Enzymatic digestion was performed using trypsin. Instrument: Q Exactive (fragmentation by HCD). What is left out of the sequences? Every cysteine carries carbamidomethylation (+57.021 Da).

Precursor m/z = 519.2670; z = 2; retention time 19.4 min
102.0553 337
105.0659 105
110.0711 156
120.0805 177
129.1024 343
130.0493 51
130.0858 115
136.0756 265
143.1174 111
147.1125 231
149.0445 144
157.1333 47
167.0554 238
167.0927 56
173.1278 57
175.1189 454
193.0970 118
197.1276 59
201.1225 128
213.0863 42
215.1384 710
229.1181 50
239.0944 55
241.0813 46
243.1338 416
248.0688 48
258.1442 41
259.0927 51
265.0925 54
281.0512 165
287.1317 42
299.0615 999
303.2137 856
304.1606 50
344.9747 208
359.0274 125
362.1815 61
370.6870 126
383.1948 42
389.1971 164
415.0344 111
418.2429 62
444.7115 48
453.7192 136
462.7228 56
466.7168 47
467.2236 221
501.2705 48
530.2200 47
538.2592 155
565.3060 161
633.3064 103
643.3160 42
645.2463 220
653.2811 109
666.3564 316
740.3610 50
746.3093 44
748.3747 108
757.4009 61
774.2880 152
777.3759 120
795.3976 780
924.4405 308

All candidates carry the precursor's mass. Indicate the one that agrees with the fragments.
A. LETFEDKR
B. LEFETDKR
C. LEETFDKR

Option C: LEETFDKR. Matched b and y ions stand at 7 for A, 7 for B and 9 for C.

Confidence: 0.99
Marked peaks: 102.0553: immonium E | 120.0805: immonium F | 175.1189: y1+ | 215.1384: a2+ | 241.0813: internal-EE-H2O | 243.1338: b2+ | 259.0927: internal-EE | 303.2137: y2+ | 389.1971: y6-H2O++ | 418.2429: y3+ | 453.7192: y7-H2O++ | 462.7228: y7++ | 565.3060: y4+ | 666.3564: y5+ | 795.3976: y6+ | 924.4405: y7+